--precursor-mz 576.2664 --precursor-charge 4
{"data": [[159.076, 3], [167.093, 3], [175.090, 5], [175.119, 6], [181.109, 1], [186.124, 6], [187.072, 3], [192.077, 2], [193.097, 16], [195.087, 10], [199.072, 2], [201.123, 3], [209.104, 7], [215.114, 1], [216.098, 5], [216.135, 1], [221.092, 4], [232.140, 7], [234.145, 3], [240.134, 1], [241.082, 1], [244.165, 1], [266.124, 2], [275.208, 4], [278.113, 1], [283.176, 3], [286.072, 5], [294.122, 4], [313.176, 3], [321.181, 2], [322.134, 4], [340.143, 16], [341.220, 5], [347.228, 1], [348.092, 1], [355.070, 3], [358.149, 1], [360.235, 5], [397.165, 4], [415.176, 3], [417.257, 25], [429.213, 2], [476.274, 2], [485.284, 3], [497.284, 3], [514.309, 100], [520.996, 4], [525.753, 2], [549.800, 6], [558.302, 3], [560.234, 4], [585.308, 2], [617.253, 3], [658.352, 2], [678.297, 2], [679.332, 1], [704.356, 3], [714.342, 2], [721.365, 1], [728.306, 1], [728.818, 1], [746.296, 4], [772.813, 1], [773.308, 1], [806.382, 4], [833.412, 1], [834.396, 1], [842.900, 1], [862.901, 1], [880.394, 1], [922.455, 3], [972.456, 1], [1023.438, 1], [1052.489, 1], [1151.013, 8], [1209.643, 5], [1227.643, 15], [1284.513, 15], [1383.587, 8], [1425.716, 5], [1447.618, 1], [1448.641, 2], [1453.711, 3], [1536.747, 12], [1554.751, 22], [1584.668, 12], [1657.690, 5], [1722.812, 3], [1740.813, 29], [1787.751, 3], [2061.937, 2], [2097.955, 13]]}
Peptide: [Carbamidomethyl]-KANDESNEHSDVIDSQELSK
Match confidence: very weak, 30%
Other possibilities: K[Carbamidomethyl]ANDESNEHSDVIDSQELSK, very weak, 10%; another sequence or form, weak, 60%
The site of the modification is ambiguous.
Neutral mass: 2301.036 Da
Ions assigned under the best match: 186.124 [b1]; 216.135 [y2-18]; 234.145 [y2]; 240.134 [b2-17]; 347.228 [y3]; 476.274 [y4]; 679.332 [y12^2+]; 806.382 [y7]; 1023.438 [y18^2+]; 1284.513 [b11]; 1383.587 [b12]

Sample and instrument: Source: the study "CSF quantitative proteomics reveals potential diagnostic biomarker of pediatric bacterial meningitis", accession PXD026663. The sample was taken from Homo sapiens. The sample: material: cerebrospinal fluid. enzyme=trypsin. The mass spectrometer used for acquisition was Q Exactive. Fragments with a clear isotope pattern were recalculated as singly charged ions.